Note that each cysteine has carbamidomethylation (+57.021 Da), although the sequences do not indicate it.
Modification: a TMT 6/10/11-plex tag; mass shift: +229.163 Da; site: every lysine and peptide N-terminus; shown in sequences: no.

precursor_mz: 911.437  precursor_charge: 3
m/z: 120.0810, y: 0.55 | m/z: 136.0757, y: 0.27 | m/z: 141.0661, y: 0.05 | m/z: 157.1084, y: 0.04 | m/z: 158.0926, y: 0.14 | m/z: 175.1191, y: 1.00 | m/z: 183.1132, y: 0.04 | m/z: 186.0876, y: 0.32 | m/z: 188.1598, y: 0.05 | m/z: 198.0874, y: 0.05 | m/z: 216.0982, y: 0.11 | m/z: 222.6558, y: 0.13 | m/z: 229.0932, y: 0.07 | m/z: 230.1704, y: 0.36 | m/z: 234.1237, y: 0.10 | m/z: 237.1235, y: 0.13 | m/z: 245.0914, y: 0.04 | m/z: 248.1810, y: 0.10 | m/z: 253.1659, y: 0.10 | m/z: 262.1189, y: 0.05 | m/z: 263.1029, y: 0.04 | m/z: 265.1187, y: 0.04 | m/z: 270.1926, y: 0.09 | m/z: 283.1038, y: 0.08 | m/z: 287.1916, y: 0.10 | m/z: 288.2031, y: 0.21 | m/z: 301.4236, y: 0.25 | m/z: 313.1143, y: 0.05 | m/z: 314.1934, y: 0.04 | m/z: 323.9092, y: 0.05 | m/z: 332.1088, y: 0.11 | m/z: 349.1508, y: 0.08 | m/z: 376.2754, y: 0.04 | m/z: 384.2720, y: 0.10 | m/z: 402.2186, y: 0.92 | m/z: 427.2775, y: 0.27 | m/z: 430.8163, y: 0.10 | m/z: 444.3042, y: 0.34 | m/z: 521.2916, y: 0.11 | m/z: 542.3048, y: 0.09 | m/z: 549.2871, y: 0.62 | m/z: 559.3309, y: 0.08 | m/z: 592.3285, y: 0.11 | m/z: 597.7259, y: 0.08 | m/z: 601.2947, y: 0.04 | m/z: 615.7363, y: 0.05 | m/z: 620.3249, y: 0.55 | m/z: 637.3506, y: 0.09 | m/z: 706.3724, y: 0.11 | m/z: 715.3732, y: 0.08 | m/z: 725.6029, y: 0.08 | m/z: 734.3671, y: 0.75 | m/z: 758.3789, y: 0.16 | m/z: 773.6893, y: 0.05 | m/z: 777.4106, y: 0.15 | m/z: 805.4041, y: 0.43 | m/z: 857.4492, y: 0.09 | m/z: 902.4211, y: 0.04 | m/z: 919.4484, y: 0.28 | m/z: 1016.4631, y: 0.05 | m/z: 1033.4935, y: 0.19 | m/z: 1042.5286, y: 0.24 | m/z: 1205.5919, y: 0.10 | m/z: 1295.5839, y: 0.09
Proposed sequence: GDFANANNFDNTYGQVSEDLRR
Conf.: 99%
Chemical formula: C113[13C]4H175N34[15N]O41
Share of listed intensity explained: 85%
Bond coverage: 12 of 21
Protein: Fibrinogen alpha chain (Fga, E9PV24)
Peak assignments: 120.0810: immonium F, 136.0757: immonium Y, 157.1084: y1-H2O, 158.0926: y1-NH3, 175.1191: y1, 186.0876: AN internal, 198.0874: NT-H2O internal, 216.0982: NT internal, 222.6558: y3^2+, 229.0932: NN internal, 230.1704: cleaved tag, 234.1237: NF-CO internal, 237.1235: TY-CO internal, 262.1189: NF internal, 263.1029: DF internal, 265.1187: TY internal, 270.1926: LR internal, 287.1916: b1, 314.1934: y2-NH3, 332.1088: SED internal, 349.1508: YGQ internal, 402.2186: b2, 427.2775: y3-NH3, 444.3042: y3, 521.2916: a3, 542.3048: y4-NH3, 549.2871: b3, 559.3309: y4, 592.3285: a4, 620.3249: b4, 706.3724: a5, 734.3671: b5, 758.3789: y6-NH3, 777.4106: a6, 805.4041: b6, 857.4492: y7-NH3, 902.4211: b7-NH3, 919.4484: b7, 1016.4631: b8-NH3, 1033.4935: b8, 1042.5286: y9-NH3, 1205.5919: y10-NH3, 1295.5839: b10

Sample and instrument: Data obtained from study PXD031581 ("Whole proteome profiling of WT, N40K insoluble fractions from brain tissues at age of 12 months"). Biological source: Mus musculus. Protein cleavage by trypsin. The peptide ions were fragmented by HCD; the mass spectrometer was Q Exactive HF.